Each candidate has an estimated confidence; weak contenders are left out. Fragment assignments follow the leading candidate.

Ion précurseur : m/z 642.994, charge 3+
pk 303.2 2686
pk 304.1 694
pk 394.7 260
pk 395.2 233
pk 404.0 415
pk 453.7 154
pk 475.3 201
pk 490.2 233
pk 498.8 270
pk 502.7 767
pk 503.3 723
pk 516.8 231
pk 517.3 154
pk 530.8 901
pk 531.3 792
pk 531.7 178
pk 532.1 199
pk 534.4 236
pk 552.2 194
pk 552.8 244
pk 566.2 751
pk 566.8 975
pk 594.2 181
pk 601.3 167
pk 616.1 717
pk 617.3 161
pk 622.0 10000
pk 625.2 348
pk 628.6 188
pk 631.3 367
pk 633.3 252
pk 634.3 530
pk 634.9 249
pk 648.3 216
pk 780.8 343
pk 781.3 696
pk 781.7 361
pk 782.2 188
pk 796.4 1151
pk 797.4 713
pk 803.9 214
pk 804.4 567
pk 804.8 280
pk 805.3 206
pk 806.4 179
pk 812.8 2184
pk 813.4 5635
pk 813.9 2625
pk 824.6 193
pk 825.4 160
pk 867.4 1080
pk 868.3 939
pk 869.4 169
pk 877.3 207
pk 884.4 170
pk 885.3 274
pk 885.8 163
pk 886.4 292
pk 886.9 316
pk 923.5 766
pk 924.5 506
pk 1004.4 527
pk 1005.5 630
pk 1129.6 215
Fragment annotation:
ion	m/z
y2 +QR	303.2
y5 +TND	633.3
y6 +Y	796.4
y7 +A	867.4
y8 +H	1004.4
y8++	502.7
b2 +(tmtpro)-GL	475.3
b6	923.5
b7++ +H	530.8
b8++ +A	566.8
b12++	813.4
y6 isotope	797.4
b6 isotope	924.5
Interpretation: (tmtpro)-GLM(ox)TTVHAYTNDQR
Chance of being right: 0.99
Elemental formula: C75[13C]7H132N22[15N]2O27S; Monoisotopic mass: 1925.9590 Da; Bonds covered: 6 of 13; From protein: NAD-dependent glyceraldehyde-3-phosphate dehydrogenase (KY5_1871c, A0A291Q5A1); Taxon: Streptomyces formicae; Neutral mass: 1925.960 Da; Order not fixed by the main ion series: G1-L2, M3-V6, T10-D12, Q13-R14

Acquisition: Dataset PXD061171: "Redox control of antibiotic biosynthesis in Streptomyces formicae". Source species: Streptomyces formicae. Sample details: material: whole-cell biomass; medium: SFM agar; time: 5 days growth. Proteins were proteolysed with trypsin. Instrument and fragmentation method: Orbitrap Eclipse, CID. Low-resolution MS/MS; allow 0.5 m/z on fragment masses.